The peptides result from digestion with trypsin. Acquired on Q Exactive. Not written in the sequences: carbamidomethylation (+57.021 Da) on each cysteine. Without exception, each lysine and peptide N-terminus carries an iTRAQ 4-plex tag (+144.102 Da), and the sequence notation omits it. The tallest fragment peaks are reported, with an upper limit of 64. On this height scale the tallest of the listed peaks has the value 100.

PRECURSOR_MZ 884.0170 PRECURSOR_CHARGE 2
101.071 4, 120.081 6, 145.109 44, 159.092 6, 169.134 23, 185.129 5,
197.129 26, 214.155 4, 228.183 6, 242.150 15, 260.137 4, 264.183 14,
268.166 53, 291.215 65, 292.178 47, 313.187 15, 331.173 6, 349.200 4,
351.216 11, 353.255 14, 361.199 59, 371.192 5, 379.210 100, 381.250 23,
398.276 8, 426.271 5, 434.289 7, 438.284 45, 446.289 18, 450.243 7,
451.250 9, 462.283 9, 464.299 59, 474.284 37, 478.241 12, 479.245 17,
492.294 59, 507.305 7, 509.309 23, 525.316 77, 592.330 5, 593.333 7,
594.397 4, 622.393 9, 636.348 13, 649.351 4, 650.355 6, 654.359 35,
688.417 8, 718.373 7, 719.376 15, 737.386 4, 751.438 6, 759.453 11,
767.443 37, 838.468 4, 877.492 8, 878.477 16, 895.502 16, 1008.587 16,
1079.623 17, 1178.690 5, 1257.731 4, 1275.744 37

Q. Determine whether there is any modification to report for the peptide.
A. None.

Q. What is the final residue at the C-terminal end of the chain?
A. Residue: lysine (K).

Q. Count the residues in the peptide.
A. Its length is 13 residues.

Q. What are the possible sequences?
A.
- FSIPVALQLESFK | 99%

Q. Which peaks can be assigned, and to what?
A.
* 379.210 = b2
* 525.316 = y3
* 291.215 = y1
* 361.199 = b2-H2O
* 492.294 = b3
* 464.299 = a3
* 268.166 = int(PVA)
* 292.178 = b1
* 438.284 = y2
* 145.109 = tag ion
* 767.443 = y5
* 1275.744 = y10
* 474.284 = b3-H2O
* 654.359 = y4
* 197.129 = int(PV)
* 509.309 = int(PVALQ)
* 381.250 = int(IPVA)
* 169.134 = int(PV-CO)
* 1079.623 = y8
* 1008.587 = y7
* 878.477 = y6-NH3
* 895.502 = y6
* 313.187 = int(ALQ)
* 242.150 = int(LQ)
* 264.183 = a1
* 636.348 = y4-H2O
* 351.216 = a2
* 759.453 = b6
* 622.393 = int(PVALQL)
* 688.417 = b5
* 877.492 = y6-H2O
* 507.305 = y3-H2O
* 120.081 = immonium F
* 1178.690 = y9
* 426.271 = int(ALQL)
* 185.129 = int(AL)
* 371.192 = int(QLE)
* 101.071 = immonium Q
* 1257.731 = y10-H2O
* 214.155 = int(LQ-CO)

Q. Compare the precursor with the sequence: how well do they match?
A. A theoretical m/z of 884.0184 puts the error at -1.6 ppm.

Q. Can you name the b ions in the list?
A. b1, b2, b3, b5 and b6.